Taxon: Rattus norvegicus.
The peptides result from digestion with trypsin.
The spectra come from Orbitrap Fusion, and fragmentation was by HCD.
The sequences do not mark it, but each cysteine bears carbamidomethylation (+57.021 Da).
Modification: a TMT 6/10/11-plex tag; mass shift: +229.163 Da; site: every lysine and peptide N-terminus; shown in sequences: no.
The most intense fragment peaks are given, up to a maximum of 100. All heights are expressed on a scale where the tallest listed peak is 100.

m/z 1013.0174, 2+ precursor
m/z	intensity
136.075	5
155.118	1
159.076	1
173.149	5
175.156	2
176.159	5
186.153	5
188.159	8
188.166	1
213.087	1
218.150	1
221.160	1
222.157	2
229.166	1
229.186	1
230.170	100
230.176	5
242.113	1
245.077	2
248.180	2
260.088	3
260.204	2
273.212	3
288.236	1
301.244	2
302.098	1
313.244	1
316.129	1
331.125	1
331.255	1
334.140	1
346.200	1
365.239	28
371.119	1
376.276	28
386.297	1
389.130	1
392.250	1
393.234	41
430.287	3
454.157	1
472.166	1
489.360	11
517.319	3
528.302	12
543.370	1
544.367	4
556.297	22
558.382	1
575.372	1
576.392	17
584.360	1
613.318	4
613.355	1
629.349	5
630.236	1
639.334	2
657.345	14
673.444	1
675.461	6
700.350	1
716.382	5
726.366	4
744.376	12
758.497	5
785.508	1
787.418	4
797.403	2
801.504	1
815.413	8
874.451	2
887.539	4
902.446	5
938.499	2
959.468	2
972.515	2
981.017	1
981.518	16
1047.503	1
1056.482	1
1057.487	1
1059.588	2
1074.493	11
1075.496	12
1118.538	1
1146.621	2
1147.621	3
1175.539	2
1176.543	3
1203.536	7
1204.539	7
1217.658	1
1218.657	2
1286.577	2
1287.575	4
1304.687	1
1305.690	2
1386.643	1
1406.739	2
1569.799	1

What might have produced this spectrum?
1) YYTSASGDEM[Oxidation]VSLK (prob. 99%)

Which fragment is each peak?
- 376.276: y1
- 489.360: y2
- 576.392: y3
- 675.461: y4
- 393.234: b1
- 556.297: b2
- 657.345: b3
- 744.376: b4
- 815.413: b5
- 902.446: b6
- 959.468: b7
- 1074.493: b8
- 1203.536: b9
- 558.382: y3-H2O
- 758.497: y5-CH4SO
- 887.539: y6-CH4SO
- 1059.588: y8-CH4SO
- 1146.621: y9-CH4SO
- 1217.658: y10-CH4SO
- 1304.687: y11-CH4SO
- 639.334: b3-H2O
- 726.366: b4-H2O
- 797.403: b5-H2O
- 1056.482: b8-H2O
- 1286.577: b10-CH4SO
- 365.239: a1
- 528.302: a2
- 629.349: a3
- 716.382: a4
- 787.418: a5
- 874.451: a6
- 1175.539: a9
- 981.017: parent-CH4SO(2+)
- 159.076: internal SA
- 245.077: internal DE
- 260.088: internal SGD
- 302.098: internal GDE
- 331.125: internal ASGD
- 389.130: internal SGDE
- 136.075: imm(Y)
- 230.170: whole tag
- 1057.487: b8-H2O+i
- 1075.496: b8+i
- 1147.621: y9-CH4SO+i
- 1204.539: b9+i
- 1305.690: y11-CH4SO+i

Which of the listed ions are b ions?
b1, b2, b3, b4, b5, b6, b7, b8 and b9.

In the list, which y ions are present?
y1, y2, y3 and y4.